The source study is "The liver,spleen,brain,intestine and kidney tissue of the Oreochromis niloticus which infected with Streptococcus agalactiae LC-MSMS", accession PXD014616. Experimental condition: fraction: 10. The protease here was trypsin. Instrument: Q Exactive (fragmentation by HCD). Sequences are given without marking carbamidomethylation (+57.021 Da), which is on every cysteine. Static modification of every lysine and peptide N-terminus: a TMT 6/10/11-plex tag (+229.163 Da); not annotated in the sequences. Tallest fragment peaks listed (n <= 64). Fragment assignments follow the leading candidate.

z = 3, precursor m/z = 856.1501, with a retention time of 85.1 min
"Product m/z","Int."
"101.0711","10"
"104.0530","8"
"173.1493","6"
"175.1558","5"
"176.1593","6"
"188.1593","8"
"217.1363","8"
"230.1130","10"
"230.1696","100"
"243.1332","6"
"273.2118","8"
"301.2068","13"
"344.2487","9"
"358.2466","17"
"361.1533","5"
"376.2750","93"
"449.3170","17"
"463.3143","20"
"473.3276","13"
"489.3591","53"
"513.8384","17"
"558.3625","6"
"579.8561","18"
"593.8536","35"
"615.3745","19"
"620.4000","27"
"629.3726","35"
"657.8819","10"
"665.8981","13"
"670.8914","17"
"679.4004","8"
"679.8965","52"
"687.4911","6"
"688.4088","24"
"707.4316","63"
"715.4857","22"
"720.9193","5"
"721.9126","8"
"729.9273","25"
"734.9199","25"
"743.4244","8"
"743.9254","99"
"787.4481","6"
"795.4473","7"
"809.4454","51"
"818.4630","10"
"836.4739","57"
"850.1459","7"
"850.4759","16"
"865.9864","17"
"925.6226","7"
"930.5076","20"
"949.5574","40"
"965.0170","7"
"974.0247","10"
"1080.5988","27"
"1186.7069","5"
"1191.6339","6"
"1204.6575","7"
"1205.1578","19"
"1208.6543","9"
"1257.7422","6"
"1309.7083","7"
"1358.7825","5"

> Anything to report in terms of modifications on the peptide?
None to report.

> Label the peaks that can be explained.
* 376.2750 = y1
* 489.3591 = y2
* 620.4000 = y3
* 707.4316 = y4
* 836.4739 = y5
* 949.5574 = y6
* 1080.5988 = y7
* 1208.6543 = y8
* 1309.7083 = y9
* 301.2068 = b1
* 715.4857 = b3
* 358.2466 = b3 2+
* 925.6226 = b5
* 463.3143 = b5 2+
* 513.8384 = b6 2+
* 1186.7069 = b7
* 593.8536 = b7 2+
* 1257.7422 = b8
* 629.3726 = b8 2+
* 1358.7825 = b9
* 679.8965 = b9 2+
* 743.9254 = b10 2+
* 809.4454 = b11 2+
* 865.9864 = b12 2+
* 930.5076 = b13 2+
* 974.0247 = b14 2+
* 818.4630 = y5-H2O
* 1191.6339 = y8-NH3
* 670.8914 = b9-H2O 2+
* 734.9199 = b10-H2O 2+
* 965.0170 = b14-H2O 2+
* 273.2118 = a1
* 687.4911 = a3
* 850.1459 = parent-H2O 3+
* 850.4759 = parent-NH3 3+
* 230.1130 = int. TQ
* 243.1332 = int. LE
* 361.1533 = int. TQM
* 101.0711 = immonium Q
* 104.0530 = immonium M
* 230.1696 = whole tag

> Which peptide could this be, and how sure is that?
#1 AGKPITCATQMLESMIK: 99%

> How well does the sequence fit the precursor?
m/z (calc) = 856.1506; error = -0.6 ppm.